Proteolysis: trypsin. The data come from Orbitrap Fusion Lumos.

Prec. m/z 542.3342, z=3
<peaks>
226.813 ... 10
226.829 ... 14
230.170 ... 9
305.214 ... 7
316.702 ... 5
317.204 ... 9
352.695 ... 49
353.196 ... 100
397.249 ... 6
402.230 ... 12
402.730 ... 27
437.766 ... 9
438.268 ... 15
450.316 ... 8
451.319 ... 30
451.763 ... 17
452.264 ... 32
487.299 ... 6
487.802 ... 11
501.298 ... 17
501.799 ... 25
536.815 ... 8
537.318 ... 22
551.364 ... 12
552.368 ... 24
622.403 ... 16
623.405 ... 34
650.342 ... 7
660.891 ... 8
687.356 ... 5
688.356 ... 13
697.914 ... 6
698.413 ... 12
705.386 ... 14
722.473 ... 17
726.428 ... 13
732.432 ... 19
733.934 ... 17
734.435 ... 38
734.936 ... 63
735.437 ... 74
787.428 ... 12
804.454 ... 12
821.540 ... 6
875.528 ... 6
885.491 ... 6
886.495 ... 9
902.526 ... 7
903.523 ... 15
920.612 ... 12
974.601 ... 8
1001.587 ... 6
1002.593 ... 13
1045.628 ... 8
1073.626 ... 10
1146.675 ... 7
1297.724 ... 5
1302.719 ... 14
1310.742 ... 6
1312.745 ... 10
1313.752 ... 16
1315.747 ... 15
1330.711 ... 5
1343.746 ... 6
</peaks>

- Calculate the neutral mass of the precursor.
  First m/z − 1.00728, then × 3: 1623.981 Da.

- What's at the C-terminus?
  K, that is, lysine.

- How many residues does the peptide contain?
  Residue count: 9.

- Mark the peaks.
  451.319 y1
552.368 y2
623.405 y3
722.473 y4
821.540 y5
920.612 y6
705.386 b3
353.196 b3 2+
804.454 b4
402.730 b4 2+
903.523 b5
452.264 b5 2+
1002.593 b6
501.799 b6 2+
1073.626 b7
537.318 b7 2+
1146.675 y8-H2O
688.356 b3-NH3
787.428 b4-NH3
886.495 b5-NH3
875.528 a5
974.601 a6
1045.628 a7
305.214 tag ion

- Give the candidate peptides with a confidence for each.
  (tmtpro)-REDVVVATK(tmtpro)
Posterior probability: 0.99
Runners-up: none